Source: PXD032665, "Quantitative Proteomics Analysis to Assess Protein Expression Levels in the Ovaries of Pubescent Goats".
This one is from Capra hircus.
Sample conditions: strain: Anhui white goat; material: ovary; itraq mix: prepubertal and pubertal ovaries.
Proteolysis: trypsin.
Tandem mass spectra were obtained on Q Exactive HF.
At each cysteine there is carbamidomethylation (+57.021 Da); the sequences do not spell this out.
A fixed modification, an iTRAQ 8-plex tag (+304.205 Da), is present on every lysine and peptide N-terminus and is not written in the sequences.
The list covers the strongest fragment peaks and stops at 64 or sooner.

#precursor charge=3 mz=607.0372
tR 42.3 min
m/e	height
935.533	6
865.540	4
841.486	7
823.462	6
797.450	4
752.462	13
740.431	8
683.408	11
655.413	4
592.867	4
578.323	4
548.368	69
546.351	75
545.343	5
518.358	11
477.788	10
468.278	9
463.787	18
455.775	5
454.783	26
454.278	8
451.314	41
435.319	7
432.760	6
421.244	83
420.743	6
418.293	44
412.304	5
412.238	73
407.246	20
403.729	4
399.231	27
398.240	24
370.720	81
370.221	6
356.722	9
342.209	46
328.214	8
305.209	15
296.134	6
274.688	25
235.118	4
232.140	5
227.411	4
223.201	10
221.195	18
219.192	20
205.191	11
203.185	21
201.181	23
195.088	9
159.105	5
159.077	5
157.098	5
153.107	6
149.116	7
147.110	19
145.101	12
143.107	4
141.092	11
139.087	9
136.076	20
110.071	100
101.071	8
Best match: LQHGTILGFPK [99%]
Explained intensity: 64%; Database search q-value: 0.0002; Precursor neutral mass: 1818.090 Da
Fragment ions: 451.314 y1, 548.368 y2, 274.688 y2^2, 752.462 y4, 865.540 y5, 418.293 b1, 546.351 b2, 683.408 b3, 342.209 b3^2, 740.431 b4, 370.720 b4^2, 841.486 b5, 421.244 b5^2, 477.788 b6^2, 823.462 b5-H2O, 412.238 b5-H2O^2, 518.358 a2, 655.413 a3, 159.077 internal GT, 195.088 internal HG, 296.134 internal HGT, 101.071 imm(Q), 110.071 imm(H), 305.209 whole tag